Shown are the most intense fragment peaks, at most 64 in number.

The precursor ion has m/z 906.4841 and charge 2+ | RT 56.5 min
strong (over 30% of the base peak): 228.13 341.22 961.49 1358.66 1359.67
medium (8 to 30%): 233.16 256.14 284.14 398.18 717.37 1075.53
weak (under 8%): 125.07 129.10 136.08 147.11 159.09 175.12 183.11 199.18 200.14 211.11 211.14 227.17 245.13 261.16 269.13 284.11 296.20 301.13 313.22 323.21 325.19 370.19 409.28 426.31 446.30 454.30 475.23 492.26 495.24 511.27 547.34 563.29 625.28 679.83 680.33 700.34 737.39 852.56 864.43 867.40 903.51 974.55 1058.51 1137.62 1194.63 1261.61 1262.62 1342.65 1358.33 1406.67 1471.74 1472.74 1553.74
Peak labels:
136.08,Imm-Y
159.09,Imm-W
175.12,y1
199.18,int(LI-28)
200.14,a2
211.11,b2-17
211.14,int(IP)
227.17,int(LI)
228.13,b2
245.13,int(PF)
256.14,int(PW-28)
284.14,int(PW)
301.13,int(WN)
313.22,a3
323.21,b3-18
341.22,b3
398.18,int(PWN)
426.31,a4
454.30,b4
475.23,y4-17
492.26,y4
495.24,int(PWNP)
511.27,int(IPWN)
563.29,y5
679.83,y12^2
680.33,y12^2 13C
700.34,y7-17
717.37,y7
864.43,y8
961.49,y9
1058.51,y10-17
1075.53,y10
1261.61,y11
1262.62,y11 13C
1358.66,y12
1359.67,y12 13C
1471.74,y13
Best hit: INLIPWNPFPGAPYGR
Match probability: 99%
Molecular formula: C88H126N22O20
Error: +1.0 ppm
Intensity explained: 89%
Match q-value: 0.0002
Observed mass: 1810.954 Da

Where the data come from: Taxonomy: Salmonella enterica subsp. enterica serovar Cerro. Experimental condition: strain: Cerro 87; material: cell lysate pull-down; medium: LB; treatment: PT-modified DNA probe B12 pull-down. The peptides result from digestion with trypsin. The instrument was Q Exactive.